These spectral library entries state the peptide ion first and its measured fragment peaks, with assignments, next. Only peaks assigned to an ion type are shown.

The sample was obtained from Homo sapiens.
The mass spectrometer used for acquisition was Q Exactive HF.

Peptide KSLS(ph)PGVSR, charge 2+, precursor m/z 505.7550
> (101.108 11) [a1]
> (112.087 8) [imm(R-NH3)]
> (175.119 20) [y1]
> (198.124 7) [b2-H2O]
> (199.108 5) [b2-NH3]
> (216.134 6) [b2]
> (226.118 6) [int. GVS-H2O]
> (244.129 7) [int. GVS]
> (262.151 7) [y2]
> (292.660 7) [y6-H3PO4++]
> (349.205 9) [y7-H3PO4++]
> (398.240 21) [b4-H3PO4]
> (418.239 5) [y4]
> (456.767 63) [precursor-H3PO4++]
> (515.294 73) [y5]
> (584.315 24) [y6-H3PO4]
> (697.400 43) [y7-H3PO4]
> (784.431 100) [y8-H3PO4]
ID confidence: firm, 99%